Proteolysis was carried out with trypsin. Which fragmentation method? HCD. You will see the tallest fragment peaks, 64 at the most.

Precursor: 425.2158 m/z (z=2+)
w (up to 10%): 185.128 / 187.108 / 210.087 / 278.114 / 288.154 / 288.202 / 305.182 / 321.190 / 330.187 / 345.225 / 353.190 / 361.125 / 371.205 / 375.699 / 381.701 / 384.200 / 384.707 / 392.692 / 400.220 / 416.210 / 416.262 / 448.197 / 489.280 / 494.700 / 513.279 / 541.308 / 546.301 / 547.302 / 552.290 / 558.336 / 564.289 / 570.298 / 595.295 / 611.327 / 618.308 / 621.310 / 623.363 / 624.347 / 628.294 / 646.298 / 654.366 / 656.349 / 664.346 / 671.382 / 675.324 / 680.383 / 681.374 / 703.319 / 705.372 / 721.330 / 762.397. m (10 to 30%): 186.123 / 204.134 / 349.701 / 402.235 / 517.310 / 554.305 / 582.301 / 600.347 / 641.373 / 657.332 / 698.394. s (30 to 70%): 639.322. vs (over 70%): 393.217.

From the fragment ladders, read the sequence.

With a charge of 2+, the precursor at m/z 425.2158 amounts to 848.417 Da as a neutral molecule.

y series, read from the C-terminus, beginning at water plus a proton (19.018):
y2 204.134: +185.116 = possibly G + K (order not shown)
y3 305.182: +101.048 = T
y4 402.235: +97.053 = P
y5 558.336: +156.101 = R
y6 705.372: +147.036 = M(+15.99)
y7 762.397: +57.025 = G
Whole peptide (MH+) minus the last y ion: 87.03 = S

b ladder, read from the N-terminal end, beginning with a proton (1.007):
b? 448.197: +447.190 = a stretch that the mass alone does not identify
b? 646.298: +198.101 = possibly P + T (order not shown)
b? 703.319: +57.021 = G
From the end of the b ladder to the whole peptide (MH+, less water): 128.09 = K

The peptide assignment is SGM[Oxidation]RPTGK, for which the calculated mass is 848.417 Da.

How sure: 99%
Assigned peaks:
y(2)-H2O	186.123
y(2)-NH3	187.108
y(2)	204.134
y(3)-NH3	288.154
y(3)	305.182
y(6)-CH4SO^2	321.190
y(7)-CH4SO^2	349.701
y(6)^2	353.190
y(7)^2	381.701
b(4)-CH4SO	384.200
precursor-CH4SO^2	393.217
y(4)	402.235
precursor-H2O^2	416.210
b(4)	448.197
y(5)-NH3	541.308
y(5)	558.336
b(6)-CH4SO	582.301
a(6)	618.308
b(6)-H2O	628.294
b(7)-CH4SO	639.322
y(6)-CH4SO	641.373
b(6)	646.298
a(7)	675.324
y(7)-CH4SO	698.394
b(7)	703.319
y(6)	705.372
y(7)	762.397